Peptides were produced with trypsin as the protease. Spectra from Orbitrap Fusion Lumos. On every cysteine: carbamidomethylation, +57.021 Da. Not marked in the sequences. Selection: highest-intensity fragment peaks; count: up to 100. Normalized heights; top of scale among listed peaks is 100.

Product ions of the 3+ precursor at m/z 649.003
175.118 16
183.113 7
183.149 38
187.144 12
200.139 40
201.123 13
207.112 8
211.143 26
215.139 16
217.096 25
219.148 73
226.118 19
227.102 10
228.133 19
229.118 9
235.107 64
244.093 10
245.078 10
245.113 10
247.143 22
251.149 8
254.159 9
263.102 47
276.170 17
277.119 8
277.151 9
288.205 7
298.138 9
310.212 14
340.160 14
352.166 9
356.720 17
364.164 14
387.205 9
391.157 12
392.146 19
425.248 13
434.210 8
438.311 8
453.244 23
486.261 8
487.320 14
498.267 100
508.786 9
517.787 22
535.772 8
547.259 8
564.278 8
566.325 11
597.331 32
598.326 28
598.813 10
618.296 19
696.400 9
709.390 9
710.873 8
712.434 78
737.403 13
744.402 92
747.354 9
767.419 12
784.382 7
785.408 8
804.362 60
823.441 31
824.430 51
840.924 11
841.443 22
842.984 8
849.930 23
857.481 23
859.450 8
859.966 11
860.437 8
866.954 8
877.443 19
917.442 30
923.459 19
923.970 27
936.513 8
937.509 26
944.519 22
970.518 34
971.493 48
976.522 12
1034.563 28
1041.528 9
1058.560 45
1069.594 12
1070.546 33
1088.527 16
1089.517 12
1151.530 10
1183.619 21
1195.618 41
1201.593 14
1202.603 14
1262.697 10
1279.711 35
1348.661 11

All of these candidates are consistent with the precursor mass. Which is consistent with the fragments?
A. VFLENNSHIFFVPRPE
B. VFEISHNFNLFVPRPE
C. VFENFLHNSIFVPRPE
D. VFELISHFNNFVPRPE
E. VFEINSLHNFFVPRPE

Candidate C, VFENFLHNSIFVPRPE. Totals of matched b and y ions: 9 for A, 13 for B, 15 for C, 10 for D and 10 for E.

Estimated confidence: very strong
Ion assignments:
219.148	a2
227.102	y2-H2O
245.113	y2
247.143	b2
498.267	y4
597.331	y5
744.402	y6
785.408	y13^2
840.924	y14-H2O^2
849.930	y14^2
857.481	y7
923.459	y15^2
944.519	y8
1041.528	y9-NH3
1058.560	y9
1088.527	b9
1195.618	y10
1201.593	b10
1202.603	b10+i
1348.661	b11